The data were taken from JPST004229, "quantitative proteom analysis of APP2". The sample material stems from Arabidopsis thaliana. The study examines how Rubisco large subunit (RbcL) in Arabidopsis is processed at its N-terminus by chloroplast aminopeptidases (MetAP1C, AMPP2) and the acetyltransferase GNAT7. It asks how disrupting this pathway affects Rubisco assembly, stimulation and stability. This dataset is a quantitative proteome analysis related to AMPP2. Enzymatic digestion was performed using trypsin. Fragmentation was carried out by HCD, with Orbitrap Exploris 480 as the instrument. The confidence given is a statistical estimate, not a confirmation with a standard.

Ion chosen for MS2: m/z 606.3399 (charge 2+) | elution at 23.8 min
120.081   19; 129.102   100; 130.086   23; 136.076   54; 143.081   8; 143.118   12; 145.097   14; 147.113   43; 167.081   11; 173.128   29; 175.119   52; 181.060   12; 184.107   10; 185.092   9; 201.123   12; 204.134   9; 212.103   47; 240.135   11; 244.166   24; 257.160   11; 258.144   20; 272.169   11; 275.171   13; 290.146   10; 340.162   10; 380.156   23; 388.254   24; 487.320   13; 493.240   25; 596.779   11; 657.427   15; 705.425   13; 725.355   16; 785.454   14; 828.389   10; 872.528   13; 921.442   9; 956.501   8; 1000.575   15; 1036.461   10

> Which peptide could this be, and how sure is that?
PNQNTGIVIQK [almost certain]

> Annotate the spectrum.
129.102 -> y1-18 | 212.103 -> b2 | 147.113 -> y1 | 388.254 -> y3 | 130.086 -> y1-17 | 258.144 -> y2-17 | 725.355 -> b7 | 1000.575 -> y9 | 657.427 -> y6 | 872.528 -> y8 | 275.171 -> y2 | 487.320 -> y4 | 257.160 -> y2-18 | 184.107 -> a2 | 340.162 -> b3

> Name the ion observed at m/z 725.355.
m/z 725.355 is assigned as b7, that is, the first 7 residues (PNQNTGI), charge 1+.

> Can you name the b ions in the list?
b2, b3 and b7.